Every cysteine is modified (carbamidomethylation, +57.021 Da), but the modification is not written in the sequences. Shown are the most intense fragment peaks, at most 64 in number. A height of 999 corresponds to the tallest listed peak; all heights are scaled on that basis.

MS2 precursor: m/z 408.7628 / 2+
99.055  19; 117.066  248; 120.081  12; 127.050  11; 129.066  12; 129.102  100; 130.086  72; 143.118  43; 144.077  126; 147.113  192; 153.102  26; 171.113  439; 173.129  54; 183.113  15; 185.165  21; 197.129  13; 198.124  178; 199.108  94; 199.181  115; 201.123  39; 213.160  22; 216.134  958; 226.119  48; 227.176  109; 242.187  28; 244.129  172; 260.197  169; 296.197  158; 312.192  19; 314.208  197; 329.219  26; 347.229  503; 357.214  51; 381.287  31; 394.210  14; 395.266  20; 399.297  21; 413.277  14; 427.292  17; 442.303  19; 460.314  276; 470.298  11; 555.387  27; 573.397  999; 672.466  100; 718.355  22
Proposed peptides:
1. KN[+0.9840]IISIK (95%)
PTMs: deamidation on N2
Formula: C37H69N9O11
Monoisotopic mass: 815.5117 Da
Matched intensity: 74%
Backbone bonds with an ion: 5 of 6
Fragment annotation: 147.113 y1, 260.197 y2, 347.229 y3, 460.314 y4, 573.397 y5, 244.129 b2, 357.214 b3, 470.298 b4, 129.102 y1-H2O, 130.086 y1-NH3, 242.187 y2-H2O, 442.303 y4-H2O, 555.387 y5-H2O, 226.119 b2-H2O, 216.134 a2, 329.219 a3, 173.129 int IS-CO, 183.113 int IS-H2O, 199.181 int II-CO, 201.123 int IS, 227.176 int II, 296.197 int IIS-H2O, 314.208 int IIS, 427.292 int IISI

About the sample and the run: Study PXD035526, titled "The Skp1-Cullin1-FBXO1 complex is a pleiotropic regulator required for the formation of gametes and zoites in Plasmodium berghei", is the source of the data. The biological material was derived from Plasmodium berghei anka. The sample: strain: ANKA; extract: anti-HA co-immunoprecipitation.